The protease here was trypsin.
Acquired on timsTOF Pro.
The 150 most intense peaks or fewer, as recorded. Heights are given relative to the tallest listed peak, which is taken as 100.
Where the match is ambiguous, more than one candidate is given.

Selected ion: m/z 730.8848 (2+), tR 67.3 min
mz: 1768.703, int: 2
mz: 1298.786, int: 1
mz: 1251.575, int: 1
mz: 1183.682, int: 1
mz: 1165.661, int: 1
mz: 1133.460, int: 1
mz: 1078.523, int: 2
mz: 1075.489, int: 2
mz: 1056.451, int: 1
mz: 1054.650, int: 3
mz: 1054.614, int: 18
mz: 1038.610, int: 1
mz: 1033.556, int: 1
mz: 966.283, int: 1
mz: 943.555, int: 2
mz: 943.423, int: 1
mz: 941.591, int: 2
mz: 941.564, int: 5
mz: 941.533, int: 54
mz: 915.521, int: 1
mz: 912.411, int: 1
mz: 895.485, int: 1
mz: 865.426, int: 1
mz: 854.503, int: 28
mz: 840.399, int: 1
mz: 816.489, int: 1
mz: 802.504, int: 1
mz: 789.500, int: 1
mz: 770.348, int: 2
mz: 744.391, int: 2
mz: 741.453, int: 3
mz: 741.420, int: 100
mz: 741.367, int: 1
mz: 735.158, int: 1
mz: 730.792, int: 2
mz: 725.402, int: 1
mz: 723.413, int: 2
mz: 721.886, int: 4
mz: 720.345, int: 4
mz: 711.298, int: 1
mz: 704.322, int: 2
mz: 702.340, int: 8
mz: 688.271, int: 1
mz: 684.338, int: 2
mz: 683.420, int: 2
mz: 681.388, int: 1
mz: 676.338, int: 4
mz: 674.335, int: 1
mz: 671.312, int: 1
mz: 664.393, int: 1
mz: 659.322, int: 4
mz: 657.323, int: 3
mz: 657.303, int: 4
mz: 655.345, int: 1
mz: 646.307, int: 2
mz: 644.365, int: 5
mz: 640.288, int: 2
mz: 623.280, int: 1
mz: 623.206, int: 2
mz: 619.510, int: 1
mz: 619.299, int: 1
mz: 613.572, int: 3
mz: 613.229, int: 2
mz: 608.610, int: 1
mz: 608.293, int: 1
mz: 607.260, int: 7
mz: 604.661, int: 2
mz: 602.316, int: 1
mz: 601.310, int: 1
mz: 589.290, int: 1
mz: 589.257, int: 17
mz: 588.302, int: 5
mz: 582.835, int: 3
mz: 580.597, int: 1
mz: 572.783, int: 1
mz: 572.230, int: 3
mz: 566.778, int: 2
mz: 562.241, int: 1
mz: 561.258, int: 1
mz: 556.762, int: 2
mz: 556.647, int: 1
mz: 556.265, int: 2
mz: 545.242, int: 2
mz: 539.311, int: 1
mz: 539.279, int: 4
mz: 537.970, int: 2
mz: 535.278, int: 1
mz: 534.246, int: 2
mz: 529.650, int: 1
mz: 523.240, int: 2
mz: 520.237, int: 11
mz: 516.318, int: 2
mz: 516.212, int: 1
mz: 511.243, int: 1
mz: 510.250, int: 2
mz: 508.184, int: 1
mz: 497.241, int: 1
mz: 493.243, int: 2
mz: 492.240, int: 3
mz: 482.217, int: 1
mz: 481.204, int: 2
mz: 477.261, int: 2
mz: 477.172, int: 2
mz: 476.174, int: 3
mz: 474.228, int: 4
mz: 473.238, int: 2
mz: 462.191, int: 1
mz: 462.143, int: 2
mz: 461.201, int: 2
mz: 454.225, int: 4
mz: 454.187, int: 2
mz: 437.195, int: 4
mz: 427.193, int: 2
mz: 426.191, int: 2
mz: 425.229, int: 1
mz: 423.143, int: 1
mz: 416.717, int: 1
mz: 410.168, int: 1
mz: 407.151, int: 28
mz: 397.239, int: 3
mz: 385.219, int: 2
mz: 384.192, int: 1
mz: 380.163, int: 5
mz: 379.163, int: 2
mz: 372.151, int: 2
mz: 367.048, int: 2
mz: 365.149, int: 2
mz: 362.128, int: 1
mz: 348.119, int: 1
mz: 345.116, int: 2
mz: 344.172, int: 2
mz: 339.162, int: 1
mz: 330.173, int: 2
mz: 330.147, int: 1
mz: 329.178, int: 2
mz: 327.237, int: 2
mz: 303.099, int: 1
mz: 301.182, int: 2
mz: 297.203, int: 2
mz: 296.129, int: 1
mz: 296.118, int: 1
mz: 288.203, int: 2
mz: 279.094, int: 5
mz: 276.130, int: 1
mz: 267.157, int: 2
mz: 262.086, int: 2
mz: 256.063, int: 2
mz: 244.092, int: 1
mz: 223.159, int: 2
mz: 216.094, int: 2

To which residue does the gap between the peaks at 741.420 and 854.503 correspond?
The gap comes to 113.083. The residue that fits is leucine or isoleucine (L/I), residue mass 113.084.

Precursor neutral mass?
From (m/z − 1.00728) × 2 we get 1459.755 Da.

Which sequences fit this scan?
YDQLSIPQEVLR [very strong, 99%]

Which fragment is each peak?
216.094 [internal DQ-CO] | 244.092 [internal DQ] | 279.094 [b2+] | 288.203 [y2+] | 329.178 [internal QLS] | 379.163 [a3+] | 407.151 [b3+] | 454.225 [internal PQEV] | 492.240 [a4+] | 493.243 [a4+ iso1] | 516.318 [y4+] | 520.237 [b4+] | 582.835 [y10-H2O++] | 589.257 [b5-H2O+] | 607.260 [b5+] | 644.365 [y5+] | 702.340 [b6-H2O+] | 720.345 [b6+] | 721.886 [precursor-H2O++] | 723.413 [y6-H2O+] | 741.420 [y6+] | 854.503 [y7+] | 941.533 [y8+] | 1054.614 [y9+] | 1165.661 [y10-NH3+]

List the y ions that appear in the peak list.
y2, y4, y5, y6, y7, y8 and y9.